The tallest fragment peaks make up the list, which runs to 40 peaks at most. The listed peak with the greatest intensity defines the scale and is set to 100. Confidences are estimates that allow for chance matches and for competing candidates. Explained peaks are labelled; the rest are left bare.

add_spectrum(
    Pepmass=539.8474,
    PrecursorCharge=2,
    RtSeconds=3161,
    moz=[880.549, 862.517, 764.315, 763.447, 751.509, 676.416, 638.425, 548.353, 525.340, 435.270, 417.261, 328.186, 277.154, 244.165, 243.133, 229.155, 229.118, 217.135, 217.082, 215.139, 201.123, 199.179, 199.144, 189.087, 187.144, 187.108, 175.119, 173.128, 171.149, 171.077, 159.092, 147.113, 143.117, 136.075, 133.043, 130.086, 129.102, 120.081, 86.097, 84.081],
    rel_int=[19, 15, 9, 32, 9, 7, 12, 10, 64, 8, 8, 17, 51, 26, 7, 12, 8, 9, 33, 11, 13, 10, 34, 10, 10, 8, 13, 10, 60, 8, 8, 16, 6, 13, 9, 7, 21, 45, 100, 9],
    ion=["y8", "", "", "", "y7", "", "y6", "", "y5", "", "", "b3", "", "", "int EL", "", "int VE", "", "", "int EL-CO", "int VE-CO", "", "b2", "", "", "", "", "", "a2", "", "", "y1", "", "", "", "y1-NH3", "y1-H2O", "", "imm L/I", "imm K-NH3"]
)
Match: VVELLPPALK
Probability: 0.99
Modifications: none
Elemental formula: C52H91N11O13
Intensity explained: 52%
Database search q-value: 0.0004
Protein match: Zinc finger RNA-binding protein (PSYICH_LOCUS7989, A0A9P0CW81)
Species: Psylliodes chrysocephalus
Neutral mass: 1077.680 Da
Order not shown by the fragments: P6-L9

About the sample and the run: The analysed material came from Psylliodes chrysocephalus. Recorded for this sample: material: whole body, adult females (pool of 4). Protease: trypsin. These are HCD spectra acquired on Q Exactive.